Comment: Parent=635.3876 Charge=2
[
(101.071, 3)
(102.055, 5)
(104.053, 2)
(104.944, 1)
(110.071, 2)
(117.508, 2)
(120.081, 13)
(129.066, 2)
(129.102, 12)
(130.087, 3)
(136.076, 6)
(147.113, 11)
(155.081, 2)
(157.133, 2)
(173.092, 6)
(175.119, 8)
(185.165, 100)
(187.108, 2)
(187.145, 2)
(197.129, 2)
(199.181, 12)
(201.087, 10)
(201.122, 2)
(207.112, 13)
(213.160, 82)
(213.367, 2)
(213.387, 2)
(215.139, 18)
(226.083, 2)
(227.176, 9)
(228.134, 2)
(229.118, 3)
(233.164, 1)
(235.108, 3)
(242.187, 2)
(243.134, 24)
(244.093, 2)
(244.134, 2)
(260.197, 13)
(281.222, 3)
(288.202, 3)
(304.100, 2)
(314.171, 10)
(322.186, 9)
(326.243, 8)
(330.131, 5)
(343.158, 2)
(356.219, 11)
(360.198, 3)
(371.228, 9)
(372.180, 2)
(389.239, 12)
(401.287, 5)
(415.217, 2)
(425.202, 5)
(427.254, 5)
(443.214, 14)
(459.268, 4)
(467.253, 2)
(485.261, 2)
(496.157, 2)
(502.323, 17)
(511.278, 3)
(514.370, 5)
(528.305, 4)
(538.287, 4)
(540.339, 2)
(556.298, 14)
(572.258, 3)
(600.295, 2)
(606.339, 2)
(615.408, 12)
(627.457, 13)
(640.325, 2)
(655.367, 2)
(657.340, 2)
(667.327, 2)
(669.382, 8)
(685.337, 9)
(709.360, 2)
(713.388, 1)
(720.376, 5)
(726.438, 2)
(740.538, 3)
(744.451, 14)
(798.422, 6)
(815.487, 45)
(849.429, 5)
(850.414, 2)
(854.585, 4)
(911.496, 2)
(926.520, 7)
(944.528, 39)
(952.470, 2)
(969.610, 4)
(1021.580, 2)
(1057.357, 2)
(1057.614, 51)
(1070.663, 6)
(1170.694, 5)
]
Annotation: 102.055 is imm E; 129.102 is y1-H2O; 130.087 is y1-NH3; 147.113 is y1; 173.092 is EA-CO internal; 185.165 is a2; 199.181 is LL-CO internal; 201.087 is EA internal; 213.160 is b2; 215.139 is LE-CO internal; 227.176 is LL internal; 242.187 is y2-H2O; 243.134 is LE internal; 260.197 is y2; 314.171 is LEA internal; 326.243 is b3; 330.131 is EAE internal; 356.219 is LLE internal; 371.228 is y3-H2O; 389.239 is y3; 427.254 is LLEA internal; 443.214 is LEAE internal; 485.261 is ELLE internal; 502.323 is y4; 615.408 is y5; 655.367 is b6; 726.438 is y6-H2O; 744.451 is y6; 815.487 is y7; 926.520 is y8-H2O; 944.528 is y8; 1057.614 is y9; 1170.694 is y10
Possible peptides: {"VLLEAELLELK": 0.50, "VLLEAEILELK": 0.50}
I/L variants: identical fragment masses.
Measured neutral mass: 1268.761 Da

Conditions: Taxonomy: Maribacter sp. MAR_2009_72. The study asks how particle-associated Maribacter strains degrade laminarin without a canonical polysaccharide utilization locus. Maribacter sp. MAR_2009_72 was grown on limiting casamino acids alone or with added laminarin, glucose or galactose, in triplicate cultures, and whole-cell proteomes were compared. Sample conditions: strain: MAR_2009_72 (DSM 29384); material: cells; medium: HaHa_100V with 0.3 g/L casamino acids; treatment: galactose; dose: 2 g/L; time: harvest at OD600 0.25. The digesting enzyme was trypsin. Spectra were recorded on Q Exactive HF using HCD fragmentation.